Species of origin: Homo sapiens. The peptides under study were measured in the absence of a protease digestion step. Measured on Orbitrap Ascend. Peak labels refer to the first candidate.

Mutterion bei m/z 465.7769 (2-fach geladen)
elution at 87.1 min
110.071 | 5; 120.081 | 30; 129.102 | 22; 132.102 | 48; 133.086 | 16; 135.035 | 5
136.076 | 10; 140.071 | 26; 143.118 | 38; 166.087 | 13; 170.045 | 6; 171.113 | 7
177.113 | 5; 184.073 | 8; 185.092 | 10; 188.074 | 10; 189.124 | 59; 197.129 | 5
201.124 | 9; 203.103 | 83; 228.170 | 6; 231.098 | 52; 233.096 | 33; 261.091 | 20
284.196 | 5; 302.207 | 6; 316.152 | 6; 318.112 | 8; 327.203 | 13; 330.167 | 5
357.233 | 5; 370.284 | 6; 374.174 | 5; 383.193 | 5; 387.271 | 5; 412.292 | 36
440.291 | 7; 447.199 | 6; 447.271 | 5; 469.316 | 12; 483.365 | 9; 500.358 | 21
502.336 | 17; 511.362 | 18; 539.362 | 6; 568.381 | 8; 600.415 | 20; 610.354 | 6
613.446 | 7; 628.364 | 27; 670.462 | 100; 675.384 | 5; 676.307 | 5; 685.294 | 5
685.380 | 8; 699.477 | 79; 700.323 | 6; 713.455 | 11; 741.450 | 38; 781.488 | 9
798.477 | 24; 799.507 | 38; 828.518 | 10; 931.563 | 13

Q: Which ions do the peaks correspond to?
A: [(132.102, "y1"), (233.096, "a2"), (261.091, "b2"), (284.196, "internal-GII"), (318.112, "b3"), (387.271, "y3"), (500.358, "y4"), (613.446, "y5"), (670.462, "y6"), (781.488, "y7-H2O"), (799.507, "y7")]

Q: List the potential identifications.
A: MEGIIRVL
Match confidence: 99%
Likely interfering peptide: TEVKGLLGL (2+), giving y2 189.124, b2 231.098, y3 302.207, b3 330.167, b6 628.364, y7 699.477, b7 741.450, b8 798.477, y8 828.518